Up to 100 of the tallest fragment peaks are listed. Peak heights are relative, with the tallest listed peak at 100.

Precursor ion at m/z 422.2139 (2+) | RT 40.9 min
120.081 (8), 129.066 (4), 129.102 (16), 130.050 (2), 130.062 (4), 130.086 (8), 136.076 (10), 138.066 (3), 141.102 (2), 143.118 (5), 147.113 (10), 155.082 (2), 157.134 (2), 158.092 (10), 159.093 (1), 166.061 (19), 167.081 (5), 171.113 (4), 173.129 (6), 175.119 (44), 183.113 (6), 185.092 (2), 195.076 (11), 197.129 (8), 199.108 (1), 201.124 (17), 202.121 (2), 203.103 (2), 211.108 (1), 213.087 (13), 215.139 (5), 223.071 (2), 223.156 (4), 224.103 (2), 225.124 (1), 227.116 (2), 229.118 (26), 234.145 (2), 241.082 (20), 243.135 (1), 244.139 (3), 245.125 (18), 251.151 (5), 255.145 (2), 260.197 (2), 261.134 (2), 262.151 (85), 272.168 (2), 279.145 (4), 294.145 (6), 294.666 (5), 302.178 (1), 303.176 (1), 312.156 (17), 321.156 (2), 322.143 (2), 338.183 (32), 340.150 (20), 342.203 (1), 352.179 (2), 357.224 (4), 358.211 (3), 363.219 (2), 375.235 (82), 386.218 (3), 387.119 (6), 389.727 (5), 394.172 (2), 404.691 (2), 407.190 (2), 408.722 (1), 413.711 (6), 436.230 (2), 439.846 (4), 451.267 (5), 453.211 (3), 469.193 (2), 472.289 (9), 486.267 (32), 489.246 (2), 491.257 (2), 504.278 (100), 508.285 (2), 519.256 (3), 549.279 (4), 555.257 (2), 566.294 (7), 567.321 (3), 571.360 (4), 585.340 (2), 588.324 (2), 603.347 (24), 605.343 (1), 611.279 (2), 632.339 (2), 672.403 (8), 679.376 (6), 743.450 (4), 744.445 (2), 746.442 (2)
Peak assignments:
y1-NH3	158.092
internal-IS-CO	173.129
y1	175.119
internal-IS-H2O	183.113
internal-IS	201.124
internal-EV-H2O	211.108
a2	213.087
internal-EI-CO	215.139
b2-H2O	223.071
internal-EI-H2O	225.124
internal-EV	229.118
b2	241.082
internal-EI	243.135
y2-H2O	244.139
y2-NH3	245.125
y2	262.151
y5²⁺	302.178
a3	312.156
b3-H2O	322.143
b3	340.150
internal-VEI	342.203
y3-H2O	357.224
y3-NH3	358.211
y3	375.235
b4	469.193
y4-H2O	486.267
y4	504.278
y5-H2O	585.340
y5	603.347
Best candidate: [Gln->pyro-Glu]-QEVEISR (0.98)
Mods: cyclisation to pyroglutamate on the N-terminus; Molecular formula: C35H58N10O14; Share of listed intensity explained: 64%; Backbone bonds with an ion: 5 of 6; Precursor neutral mass: 842.413 Da; Residues whose order the peaks leave open: Q1-E2

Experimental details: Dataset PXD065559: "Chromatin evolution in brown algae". The sample: organism: Undaria pinnatifida; medium: Provasoli enriched seawater; extract: acid-extracted histones, in-gel trypsin digest; method: Orbitrap Astral, data-dependent acquisition. The sample was digested using trypsin. Fragmentation: HCD.